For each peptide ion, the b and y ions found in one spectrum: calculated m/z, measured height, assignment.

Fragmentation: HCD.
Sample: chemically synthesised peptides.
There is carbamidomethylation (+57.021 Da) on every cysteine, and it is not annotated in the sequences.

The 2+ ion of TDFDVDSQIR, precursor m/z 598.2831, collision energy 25
BEGIN PEAKS
175.119 = 80 <y1>
217.082 = 639 <b2>
288.203 = 70 <y2>
359.198 = 10 <y6++>
364.150 = 140 <b3>
416.262 = 50 <y3>
479.177 = 310 <b4>
490.246 = 360 <y8++>
503.294 = 220 <y4>
547.759 = 10 <y9++>
578.246 = 150 <b5>
618.321 = 999 <y5>
693.273 = 40 <b6>
717.389 = 539 <y6>
780.305 = 10 <b7>
832.416 = 789 <y7>
908.363 = 20 <b8>
979.484 = 769 <y8>
1021.447 = 10 <b9>
1094.511 = 70 <y9>
END PEAKS

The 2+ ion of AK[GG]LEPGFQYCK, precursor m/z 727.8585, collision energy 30
BEGIN PEAKS
147.113 = 30 <y1>
307.143 = 90 <y2>
314.182 = 150 <b2>
427.266 = 140 <b3>
450.208 = 10 <y7++>
470.207 = 100 <y3>
556.309 = 110 <b4>
598.265 = 60 <y4>
654.806 = 20 <b10++>
692.340 = 40 <y10++>
745.334 = 30 <y5>
802.355 = 60 <y6>
857.452 = 10 <b7>
899.408 = 999 <y7>
985.510 = 20 <b8>
1028.451 = 190 <y8>
1141.535 = 330 <y9>
END PEAKS

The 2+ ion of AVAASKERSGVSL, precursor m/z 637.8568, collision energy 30
BEGIN PEAKS
132.102 = 40 <y1>
171.113 = 390 <b2>
219.134 = 190 <y2>
242.150 = 539 <b3>
313.187 = 160 <b4>
400.219 = 50 <b5>
481.767 = 130 <y9++>
517.285 = 280 <y10++>
528.793 = 200 <b11++>
552.804 = 999 <y11++>
572.309 = 190 <b12++>
602.338 = 170 <y12++>
618.357 = 110 <y6>
657.357 = 30 <b7>
747.400 = 260 <y7>
813.458 = 30 <b8>
875.495 = 220 <y8>
962.527 = 490 <y9>
1033.564 = 250 <y10>
1056.580 = 90 <b11>
1104.601 = 430 <y11>
END PEAKS

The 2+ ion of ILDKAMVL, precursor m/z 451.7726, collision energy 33
BEGIN PEAKS
132.102 = 999 <y1>
227.175 = 250 <b2>
231.170 = 240 <y2>
342.202 = 80 <b3>
470.297 = 140 <b4>
541.334 = 360 <b5>
561.343 = 130 <y5>
672.375 = 470 <b6>
676.370 = 410 <y6>
771.443 = 150 <b7>
789.454 = 270 <y7>
END PEAKS

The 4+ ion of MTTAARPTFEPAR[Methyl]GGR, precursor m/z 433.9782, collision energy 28
BEGIN PEAKS
233.095 = 60 <b2>
314.188 = 230 <y6++>
367.865 = 20 <y10+++>
419.899 = 10 <y11+++>
443.578 = 80 <y12+++>
452.243 = 20 <y8++>
467.257 = 230 <y13+++>
500.939 = 999 <y14+++>
502.767 = 10 <y9++>
534.622 = 989 <y15+++>
551.294 = 130 <y10++>
END PEAKS

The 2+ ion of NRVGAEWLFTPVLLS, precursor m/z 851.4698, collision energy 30
BEGIN PEAKS
219.134 = 180 <y2>
271.151 = 50 <b2>
332.218 = 70 <y3>
370.220 = 20 <b3>
407.204 = 40 <b7++>
427.241 = 20 <b4>
463.746 = 130 <b8++>
498.278 = 40 <b5>
528.339 = 290 <y5>
537.280 = 130 <b9++>
587.804 = 420 <b10++>
627.321 = 430 <b6>
629.387 = 70 <y6>
636.330 = 240 <b11++>
685.864 = 270 <b12++>
742.406 = 70 <b13++>
776.455 = 20 <y7>
798.948 = 30 <b14++>
813.400 = 180 <b7>
926.484 = 390 <b8>
1073.553 = 460 <b9>
1174.600 = 999 <b10>
1370.722 = 420 <b12>
1483.806 = 210 <b13>
END PEAKS

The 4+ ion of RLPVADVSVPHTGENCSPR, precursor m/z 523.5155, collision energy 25
BEGIN PEAKS
175.119 = 30 <y1>
184.126 = 40 <b3++>
270.192 = 130 <b2>
272.172 = 30 <y2>
326.692 = 40 <b6++>
359.204 = 50 <y3>
419.743 = 40 <b8++>
466.314 = 350 <b4>
480.561 = 40 <y13+++>
519.234 = 100 <y4>
529.228 = 70 <y9++>
537.351 = 170 <b5>
577.754 = 999 <y10++>
607.297 = 20 <b17+++>
627.288 = 140 <y11++>
652.378 = 739 <b6>
670.804 = 749 <y12++>
720.338 = 150 <y13++>
751.446 = 50 <b7>
777.852 = 190 <y14++>
813.370 = 50 <y15++>
819.341 = 40 <y7>
838.478 = 30 <b8>
920.389 = 60 <y8>
1154.501 = 70 <y10>
END PEAKS

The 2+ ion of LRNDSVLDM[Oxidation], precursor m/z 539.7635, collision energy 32
BEGIN PEAKS
166.053 = 829 <y1>
270.192 = 30 <b2>
281.080 = 999 <y2>
293.651 = 10 <b5++>
384.235 = 10 <b3>
394.164 = 180 <y3>
457.241 = 20 <b8++>
493.233 = 10 <y4>
499.262 = 220 <b4>
586.294 = 340 <b5>
685.363 = 849 <b6>
798.447 = 899 <b7>
913.474 = 769 <b8>
END PEAKS

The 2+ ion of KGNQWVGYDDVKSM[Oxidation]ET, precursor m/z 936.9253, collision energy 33
BEGIN PEAKS
120.066 = 33 <y1>
186.124 = 67 <b2>
249.108 = 67 <y2>
300.167 = 283 <b3>
396.144 = 200 <y3>
428.225 = 350 <b4>
483.176 = 266 <y4>
611.271 = 749 <y5>
614.305 = 400 <b5>
710.339 = 316 <y6>
713.373 = 999 <b6>
739.357 = 350 <b13++>
770.394 = 166 <b7>
812.875 = 117 <b14++>
825.366 = 100 <y7>
877.396 = 183 <b15++>
933.458 = 216 <b8>
940.393 = 83 <y8>
1048.485 = 233 <b9>
1103.456 = 67 <y9>
1160.478 = 350 <y10>
1163.512 = 616 <b10>
1259.546 = 117 <y11>
1262.580 = 466 <b11>
1390.675 = 166 <b12>
END PEAKS